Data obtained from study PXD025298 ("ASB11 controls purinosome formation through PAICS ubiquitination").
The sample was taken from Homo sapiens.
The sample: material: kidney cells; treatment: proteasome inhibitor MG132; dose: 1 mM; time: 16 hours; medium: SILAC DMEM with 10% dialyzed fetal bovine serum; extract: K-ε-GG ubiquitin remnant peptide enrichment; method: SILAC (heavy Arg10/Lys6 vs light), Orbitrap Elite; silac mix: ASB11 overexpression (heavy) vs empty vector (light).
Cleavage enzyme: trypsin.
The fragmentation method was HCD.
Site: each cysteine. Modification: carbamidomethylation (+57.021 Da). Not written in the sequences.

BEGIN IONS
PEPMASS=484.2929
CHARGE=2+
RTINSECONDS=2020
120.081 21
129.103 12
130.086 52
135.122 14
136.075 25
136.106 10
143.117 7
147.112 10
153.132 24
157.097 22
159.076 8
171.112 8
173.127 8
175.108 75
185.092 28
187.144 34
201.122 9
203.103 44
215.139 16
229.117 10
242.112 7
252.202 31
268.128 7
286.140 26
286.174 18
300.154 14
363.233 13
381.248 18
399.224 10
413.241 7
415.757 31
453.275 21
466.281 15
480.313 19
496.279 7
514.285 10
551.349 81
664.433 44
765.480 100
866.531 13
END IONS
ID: TTTIAVEVK[Label:13C(6)]
Reliability: 0.99
Formula: C36[13C]6H76N10O15
Calculated monoisotopic mass: 966.5693 Da
Error: +2.0 ppm
Matched intensity: 72%
Bond coverage: 8 of 8
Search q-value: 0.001
Observed mass: 966.571 Da
Explained peaks:
y1 +K[Label:13C(6)]	153.13
y2 +V	252.20
y3 +E	381.25
y4 +V	480.31
y5 +A	551.35
y6 +I	664.43
y7 +T	765.48
y8 +T	866.53
b2 +TT	203.10
y1-H2O	135.12
y1-NH3	136.11
y3-H2O	363.23
b2-H2O	185.09
b3-H2O	286.14
b4-H2O	399.22
a2	175.11
int. AV-CO	143.12
int. AV	171.11
int. TI-CO	187.14
int. VE-CO	201.12
int. TI	215.14
int. VE	229.12
int. TIA	286.17
int. AVE	300.15
int. IAVE	413.24